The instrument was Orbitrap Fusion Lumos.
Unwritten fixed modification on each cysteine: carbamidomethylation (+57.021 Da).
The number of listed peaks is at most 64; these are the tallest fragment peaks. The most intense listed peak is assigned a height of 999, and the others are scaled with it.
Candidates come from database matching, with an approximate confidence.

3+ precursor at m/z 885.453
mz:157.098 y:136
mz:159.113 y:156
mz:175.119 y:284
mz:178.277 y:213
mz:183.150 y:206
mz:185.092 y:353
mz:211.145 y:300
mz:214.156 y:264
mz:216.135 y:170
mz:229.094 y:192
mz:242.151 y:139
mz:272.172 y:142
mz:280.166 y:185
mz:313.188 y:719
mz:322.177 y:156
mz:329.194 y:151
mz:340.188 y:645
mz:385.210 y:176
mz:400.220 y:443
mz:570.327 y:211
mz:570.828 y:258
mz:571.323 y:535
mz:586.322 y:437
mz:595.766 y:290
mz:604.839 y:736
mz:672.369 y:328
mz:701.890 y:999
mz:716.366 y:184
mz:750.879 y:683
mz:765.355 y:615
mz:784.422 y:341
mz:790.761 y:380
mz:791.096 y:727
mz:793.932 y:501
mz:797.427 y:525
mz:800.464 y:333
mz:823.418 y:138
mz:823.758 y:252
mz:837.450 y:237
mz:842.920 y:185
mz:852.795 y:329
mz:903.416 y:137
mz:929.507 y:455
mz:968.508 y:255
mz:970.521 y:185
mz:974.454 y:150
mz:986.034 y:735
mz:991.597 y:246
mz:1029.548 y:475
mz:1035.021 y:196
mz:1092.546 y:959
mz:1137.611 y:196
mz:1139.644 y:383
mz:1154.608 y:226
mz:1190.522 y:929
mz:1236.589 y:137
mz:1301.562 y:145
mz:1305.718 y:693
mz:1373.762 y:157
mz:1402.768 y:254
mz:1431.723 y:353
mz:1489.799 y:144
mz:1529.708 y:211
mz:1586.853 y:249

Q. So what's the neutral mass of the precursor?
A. Evaluating 3 × (m/z − 1.00728) gives 2653.337 Da.

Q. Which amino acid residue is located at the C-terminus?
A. Arginine (R)

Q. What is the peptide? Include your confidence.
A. VSPSKSPSLSPSPPS[Phospho]PLEKTPLGER (prob. 0.99)

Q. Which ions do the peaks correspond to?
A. 157.098 -> int SP-CO; 159.113 -> a2; 175.119 -> y1; 183.150 -> int PL-CO; 185.092 -> int SP; 211.145 -> int PL; 216.135 -> int SK; 313.188 -> int PSK; 322.177 -> int PLE-H2O; 340.188 -> int PLE; 385.210 -> int SPSL; 400.220 -> int SPSK; 570.327 -> y10²⁺; 570.828 -> y10²⁺ iso1; 571.323 -> y5; 586.322 -> b6; 604.839 -> y11-H3PO4²⁺; 672.369 -> y6; 701.890 -> y13-H3PO4²⁺; 750.879 -> y13²⁺; 793.932 -> y15-H3PO4²⁺; 800.464 -> y7; 823.418 -> y23³⁺; 823.758 -> y23³⁺ iso1; 837.450 -> y16-H3PO4²⁺; 842.920 -> y15²⁺; 852.795 -> parent-H3PO4³⁺; 929.507 -> y8; 970.521 -> b10; 986.034 -> y19-H3PO4²⁺; 1029.548 -> y20-H3PO4²⁺; 1035.021 -> y19²⁺; 1139.644 -> y10; 1154.608 -> b12; 1305.718 -> y12-H3PO4; 1402.768 -> y13-H3PO4; 1489.799 -> y14-H3PO4; 1586.853 -> y15-H3PO4